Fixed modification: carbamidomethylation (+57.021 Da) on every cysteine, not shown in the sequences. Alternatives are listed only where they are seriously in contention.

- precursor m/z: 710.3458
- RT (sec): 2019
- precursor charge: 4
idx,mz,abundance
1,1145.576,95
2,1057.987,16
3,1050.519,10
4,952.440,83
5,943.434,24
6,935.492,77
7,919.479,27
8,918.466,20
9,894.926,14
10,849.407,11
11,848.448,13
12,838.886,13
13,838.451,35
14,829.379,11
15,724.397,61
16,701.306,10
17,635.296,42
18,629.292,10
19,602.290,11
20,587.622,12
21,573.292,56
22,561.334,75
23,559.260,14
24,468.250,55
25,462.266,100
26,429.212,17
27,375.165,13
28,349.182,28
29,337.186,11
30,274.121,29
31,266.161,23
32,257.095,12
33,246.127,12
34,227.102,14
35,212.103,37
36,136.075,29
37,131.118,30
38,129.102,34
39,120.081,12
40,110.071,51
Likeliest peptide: HKTDLN[Deamidated]HENLKGGDDLDPNYVLSSR 0.45; alternatively HKTDLNHEN[Deamidated]LKGGDDLDPNYVLSSR 0.40
Protein's organism: Homo sapiens
Neutral mass: 2837.354 Da
Identified fragments (best match): 110.071 = imm(H); 136.075 = imm(Y); 212.103 = internal PN; 266.161 = b2; 349.182 = y3; 375.165 = internal PNY; 462.266 = y4; 468.250 = y8++; 559.260 = b15+++; 561.334 = y5; 602.290 = b10++; 635.296 = b17+++; 724.397 = y6; 894.926 = b16++; 918.466 = y8-NH3; 935.492 = y8; 943.434 = b17-H2O++; 952.440 = b17++; 1050.519 = y9; 1057.987 = b19++

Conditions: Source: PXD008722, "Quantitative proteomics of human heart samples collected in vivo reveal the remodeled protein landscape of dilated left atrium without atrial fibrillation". The biological source of the sample is Homo sapiens. Peptides were produced with trypsin as the protease. Spectra were recorded on Q Exactive using HCD fragmentation.